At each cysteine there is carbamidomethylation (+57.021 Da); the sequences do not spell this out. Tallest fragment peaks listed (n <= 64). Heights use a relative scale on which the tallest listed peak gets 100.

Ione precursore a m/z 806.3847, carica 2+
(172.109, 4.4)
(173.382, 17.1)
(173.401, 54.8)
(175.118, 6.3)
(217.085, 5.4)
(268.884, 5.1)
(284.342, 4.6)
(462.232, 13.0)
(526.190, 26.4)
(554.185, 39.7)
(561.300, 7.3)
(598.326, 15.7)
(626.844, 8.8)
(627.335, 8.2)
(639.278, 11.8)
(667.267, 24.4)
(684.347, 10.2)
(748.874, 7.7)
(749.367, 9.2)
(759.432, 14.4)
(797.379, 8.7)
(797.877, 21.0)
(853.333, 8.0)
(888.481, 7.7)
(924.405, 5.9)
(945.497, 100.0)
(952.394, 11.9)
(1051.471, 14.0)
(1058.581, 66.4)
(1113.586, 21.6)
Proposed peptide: DEDGHLGEVVVSAER 99%
Formula: C66H106N20O27
Calculated monoisotopic mass: 1610.7536 Da
Error: +0.8 ppm
Intensity explained: 78%
Cleavages seen: 12 of 14
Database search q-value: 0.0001
Source protein: Hypoxanthine phosphoribosyltransferase (hpt, A0A0D8FUN1)
Position in protein: 5-19
Protein's organism: Ferrimicrobium acidiphilum
Order taken from the database: S12-E14
Peak identities: 945.497: y9 | 1058.581: y10 | 554.185: b5 | 526.190: a5 | 667.267: b6 | 797.877: parent-NH3²⁺ | 598.326: y11²⁺ | 759.432: y7 | 1051.471: b10 | 462.232: y4 | 952.394: b9 | 639.278: a6 | 684.347: y13²⁺ | 626.844: y12²⁺ | 797.379: parent-H2O²⁺ | 853.333: b8 | 748.874: y14²⁺ | 888.481: y8 | 561.300: y5 | 175.118: y1 | 924.405: a9 | 217.085: a2

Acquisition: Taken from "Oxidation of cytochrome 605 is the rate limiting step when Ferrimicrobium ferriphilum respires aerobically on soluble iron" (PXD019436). The sample was sourced from Ferrimicrobium acidiphilum DSM 19497. Recorded for this sample: run type: fraction series; strain: DSM 19497; material: cells; fraction: basic reverse phase fraction 02. Protease used: trypsin. Mass spectrometer: Orbitrap Fusion. Fragmentation method: HCD.